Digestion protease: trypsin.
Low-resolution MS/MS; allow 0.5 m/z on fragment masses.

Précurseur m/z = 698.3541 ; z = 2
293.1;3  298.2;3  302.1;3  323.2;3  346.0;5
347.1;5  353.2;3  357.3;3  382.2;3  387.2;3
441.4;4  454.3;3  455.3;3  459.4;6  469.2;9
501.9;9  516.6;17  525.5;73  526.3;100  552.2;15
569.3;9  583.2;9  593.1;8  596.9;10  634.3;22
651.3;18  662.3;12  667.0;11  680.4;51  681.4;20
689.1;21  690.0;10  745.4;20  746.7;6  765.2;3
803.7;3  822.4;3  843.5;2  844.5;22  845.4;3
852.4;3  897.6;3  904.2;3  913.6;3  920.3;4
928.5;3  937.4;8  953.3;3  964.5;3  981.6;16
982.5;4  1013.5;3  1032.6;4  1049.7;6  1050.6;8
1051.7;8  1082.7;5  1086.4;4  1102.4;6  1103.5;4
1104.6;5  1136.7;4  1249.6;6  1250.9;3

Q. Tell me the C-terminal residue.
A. Lysine, symbol K.

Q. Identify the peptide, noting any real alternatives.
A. GQQTHVNGDQALK (0.99)

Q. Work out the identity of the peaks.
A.
  387.2 a4+
  459.4 y4+
  469.2 b9++
  552.2 b5+
  596.9 y11-H2O++
  634.3 b6-NH3+
  651.3 b6+
  689.1 p-H2O++
  745.4 y7+
  822.4 b8+
  844.5 y8+
  845.4 y8+ iso1
  920.3 b9-NH3+
  937.4 b9+
  964.5 y9-NH3+
  981.6 y9+
  982.5 y9+ iso1
  1082.7 y10+
  1249.6 b12+